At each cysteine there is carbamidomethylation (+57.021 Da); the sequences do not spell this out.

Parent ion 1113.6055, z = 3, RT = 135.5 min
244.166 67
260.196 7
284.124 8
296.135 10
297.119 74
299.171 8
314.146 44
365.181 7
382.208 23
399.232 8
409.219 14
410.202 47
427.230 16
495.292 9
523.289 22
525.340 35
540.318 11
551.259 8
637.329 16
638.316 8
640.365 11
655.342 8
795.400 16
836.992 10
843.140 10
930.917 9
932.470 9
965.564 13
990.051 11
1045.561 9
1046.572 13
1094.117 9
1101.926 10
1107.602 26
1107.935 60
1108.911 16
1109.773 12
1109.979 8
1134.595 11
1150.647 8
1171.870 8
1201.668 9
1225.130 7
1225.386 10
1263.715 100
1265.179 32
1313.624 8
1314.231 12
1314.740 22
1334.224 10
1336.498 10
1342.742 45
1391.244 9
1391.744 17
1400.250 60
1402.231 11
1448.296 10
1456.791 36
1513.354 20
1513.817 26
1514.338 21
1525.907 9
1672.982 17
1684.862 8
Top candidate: QGQLLDGTPELEEAGKFSMEIVNRPLLILK (90%)
Theoretical neutral mass: 3337.7956 Da
Backbone bonds with an ion: 11 of 29
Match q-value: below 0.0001
Protein: Fascin (NEMVEDRAFT_v1g182068, A7RUD3)
Order not fixed by the main ion series: Q1-Q3, P9-E10, E12-K16, S18-I28, L29-K30
Assigned peaks:
m/z 260.20: y_2
m/z 296.14: b_3-H2O
m/z 297.12: b_3-NH3
m/z 299.17: internal-GQL
m/z 314.15: b_3
m/z 399.23: a_4
m/z 409.22: b_4-H2O
m/z 410.20: b_4-NH3
m/z 427.23: b_4
m/z 523.29: b_5-NH3
m/z 540.32: b_5
m/z 637.33: b_6-H2O
m/z 638.32: b_6-NH3
m/z 655.34: b_6
m/z 795.40: b_8-H2O
m/z 836.99: y_14^2+
m/z 1094.12: y_19^2+
m/z 1107.60: precursor-H2O^3+
m/z 1107.94: precursor-NH3^3+
m/z 1134.60: b_11-H2O
m/z 1150.65: y_20^2+
m/z 1263.72: y_22^2+
m/z 1314.23: y_23^2+
m/z 1314.74: y_23^2+ iso1
m/z 1334.22: y_24-NH3^2+
m/z 1342.74: y_24^2+
m/z 1391.24: y_25-H2O^2+
m/z 1391.74: y_25-NH3^2+
m/z 1400.25: y_25^2+
m/z 1448.30: y_26-NH3^2+
m/z 1456.79: y_26^2+
m/z 1513.35: y_27^2+
m/z 1525.91: y_13
m/z 1672.98: y_14

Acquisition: The origin of the sample is Nematostella vectensis. enzyme=trypsin. Spectra were acquired by HCD fragmentation; the instrument was Q Exactive.